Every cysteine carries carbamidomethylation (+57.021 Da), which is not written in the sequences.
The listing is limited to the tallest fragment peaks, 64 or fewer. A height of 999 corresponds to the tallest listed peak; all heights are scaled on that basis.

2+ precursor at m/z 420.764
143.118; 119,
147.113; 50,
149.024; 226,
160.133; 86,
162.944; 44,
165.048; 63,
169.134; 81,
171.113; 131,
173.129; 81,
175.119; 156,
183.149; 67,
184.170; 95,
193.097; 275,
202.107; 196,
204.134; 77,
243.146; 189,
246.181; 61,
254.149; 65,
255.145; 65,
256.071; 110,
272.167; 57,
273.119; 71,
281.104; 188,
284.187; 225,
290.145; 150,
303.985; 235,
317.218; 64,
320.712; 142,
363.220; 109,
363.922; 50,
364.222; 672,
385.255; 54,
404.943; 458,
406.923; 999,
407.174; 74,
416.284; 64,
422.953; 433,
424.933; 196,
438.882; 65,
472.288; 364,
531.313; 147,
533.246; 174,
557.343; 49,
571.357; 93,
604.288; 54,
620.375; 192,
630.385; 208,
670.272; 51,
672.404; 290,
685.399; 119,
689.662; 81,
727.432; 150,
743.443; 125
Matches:
#1 LPVDVLGK (very strong)
PTMs: none
Monoisotopic mass: 839.5117 Da
Intensity explained: 17%
Cleavages seen: 7 of 7
Source protein: Epidermal growth factor receptor substrate 15-like 1 isoform X1 (eps15l1a, A0A8M9PFY2)
Taxon: Danio rerio
Order taken from the database: none
Annotated peaks: 364.222 [y7++] | 630.385 [y6] | 727.432 [y7] | 531.313 [y5] | 204.134 [y2] | 183.149 [a2] | 317.218 [y3] | 416.284 [y4] | 147.113 [y1]
Likely co-fragmented peptide: VATVSLPR (2+, m/z 421.76): 171.113 [b2] | 175.119 [y1] | 385.255 [y3] | 472.288 [y4] | 571.357 [y5] | 672.404 [y6] | 743.443 [y7]

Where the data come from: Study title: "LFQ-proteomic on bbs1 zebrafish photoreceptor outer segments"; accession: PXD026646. The sample analysed here came from Danio rerio. Outer segments isolated from dissected retinae, sucrose gradient enrichment, iST kit digestion (trypsin), iRT spike-in; nanoLC C18 (M-Class) on Q Exactive HF-X, DDA top20 HCD, label-free quantification. Recorded for this sample: material: photoreceptor outer segments (retina); genotype: wild type sibling; time: adult, 5 months; extract: sucrose gradient enriched outer segments. Digested with trypsin. Fragmentation | HCD.